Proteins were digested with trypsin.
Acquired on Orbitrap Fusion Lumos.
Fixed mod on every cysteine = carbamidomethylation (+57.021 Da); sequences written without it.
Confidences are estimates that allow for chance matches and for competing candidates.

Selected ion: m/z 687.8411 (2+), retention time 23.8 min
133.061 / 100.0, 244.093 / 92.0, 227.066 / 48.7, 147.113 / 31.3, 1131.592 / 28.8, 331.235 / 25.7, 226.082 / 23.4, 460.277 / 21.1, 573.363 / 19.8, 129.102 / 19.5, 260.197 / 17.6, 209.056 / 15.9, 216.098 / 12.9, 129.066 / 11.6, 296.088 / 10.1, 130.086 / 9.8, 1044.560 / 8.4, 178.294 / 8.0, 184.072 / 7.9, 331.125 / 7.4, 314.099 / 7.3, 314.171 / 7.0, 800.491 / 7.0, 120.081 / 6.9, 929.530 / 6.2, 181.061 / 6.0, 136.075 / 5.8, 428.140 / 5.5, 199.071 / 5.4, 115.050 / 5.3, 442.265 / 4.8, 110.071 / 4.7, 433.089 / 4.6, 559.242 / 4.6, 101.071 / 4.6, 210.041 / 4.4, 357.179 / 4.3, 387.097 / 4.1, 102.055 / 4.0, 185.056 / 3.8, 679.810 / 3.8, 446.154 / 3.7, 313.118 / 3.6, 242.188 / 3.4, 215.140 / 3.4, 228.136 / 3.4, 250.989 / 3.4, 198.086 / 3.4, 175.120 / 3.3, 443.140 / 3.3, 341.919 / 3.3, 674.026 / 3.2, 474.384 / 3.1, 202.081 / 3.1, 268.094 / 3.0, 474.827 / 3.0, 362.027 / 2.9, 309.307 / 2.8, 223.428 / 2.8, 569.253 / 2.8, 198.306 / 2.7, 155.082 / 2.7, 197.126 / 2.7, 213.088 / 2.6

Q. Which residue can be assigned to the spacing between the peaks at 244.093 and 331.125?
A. They sit 87.032 apart, and that matches serine (S) (residue mass 87.032).

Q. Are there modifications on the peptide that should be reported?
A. None.

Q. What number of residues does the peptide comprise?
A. The peptide has 12 residues.

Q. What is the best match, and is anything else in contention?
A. DQSDENILEALK [99%]

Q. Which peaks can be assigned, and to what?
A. imm Q at 101.071, imm E at 102.055, y1-H2O at 129.102, y1-NH3 at 130.086, y1 at 147.113, a2 at 216.098, b2-H2O at 226.082, b2-NH3 at 227.066, NI internal at 228.136, y2-H2O at 242.188, b2 at 244.093, y2 at 260.197, b3-H2O at 313.118, b3-NH3 at 314.099, LEA internal at 314.171, b3 at 331.125, y3 at 331.235, ENI internal at 357.179, b4-H2O at 428.140, y4-H2O at 442.265, b4 at 446.154, y4 at 460.277, y5 at 573.363, y7 at 800.491, y8 at 929.530, y9 at 1044.560, y10 at 1131.592

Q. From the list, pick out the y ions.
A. y1, y2, y3, y4, y5, y7, y8, y9 and y10.

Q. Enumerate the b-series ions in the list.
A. b2, b3 and b4.

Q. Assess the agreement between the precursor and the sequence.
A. +0.2 ppm, based on a calculated m/z of 687.8410.

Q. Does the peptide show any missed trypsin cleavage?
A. No.